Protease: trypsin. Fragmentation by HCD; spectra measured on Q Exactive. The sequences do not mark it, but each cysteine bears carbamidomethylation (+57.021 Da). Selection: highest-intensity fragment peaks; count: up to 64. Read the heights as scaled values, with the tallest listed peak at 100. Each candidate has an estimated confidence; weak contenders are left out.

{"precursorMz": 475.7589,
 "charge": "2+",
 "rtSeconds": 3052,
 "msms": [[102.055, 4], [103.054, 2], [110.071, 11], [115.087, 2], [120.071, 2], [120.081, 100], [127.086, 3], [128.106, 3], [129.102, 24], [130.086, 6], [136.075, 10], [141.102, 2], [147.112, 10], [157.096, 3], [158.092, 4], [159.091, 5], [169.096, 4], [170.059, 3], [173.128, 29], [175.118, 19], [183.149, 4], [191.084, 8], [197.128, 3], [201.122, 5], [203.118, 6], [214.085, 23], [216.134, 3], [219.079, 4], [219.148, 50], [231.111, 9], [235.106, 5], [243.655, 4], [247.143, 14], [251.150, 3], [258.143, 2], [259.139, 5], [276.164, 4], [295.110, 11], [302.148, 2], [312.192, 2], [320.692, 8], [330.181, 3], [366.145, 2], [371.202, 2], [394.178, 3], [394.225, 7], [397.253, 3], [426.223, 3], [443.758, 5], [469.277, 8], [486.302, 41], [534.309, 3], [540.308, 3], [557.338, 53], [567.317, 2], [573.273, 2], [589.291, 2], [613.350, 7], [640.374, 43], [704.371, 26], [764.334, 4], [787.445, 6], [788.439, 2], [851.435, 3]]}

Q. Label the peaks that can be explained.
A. 175.118 -> y1; 276.164 -> y2; 486.302 -> y4; 243.655 -> y4^2+; 557.338 -> y5; 704.371 -> y6; 851.435 -> y7; 426.223 -> y7^2+; 247.143 -> b2; 394.178 -> b3; 158.092 -> y1-17; 259.139 -> y2-17; 469.277 -> y4-17; 540.308 -> y5-17; 640.374 -> y6-64; 787.445 -> y7-64; 394.225 -> y7-64^2+; 330.181 -> b3-64; 219.148 -> a2; 443.758 -> precursor-64^2+; 141.102 -> int AP-28; 169.096 -> int AP; 191.084 -> int M[Oxidation]A-28; 219.079 -> int M[Oxidation]A; 295.110 -> int FM[Oxidation]; 312.192 -> int PLT; 366.145 -> int FM[Oxidation]A; 120.081 -> imm F

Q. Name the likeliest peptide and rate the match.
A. VFM[Oxidation]APLTR, probability 99%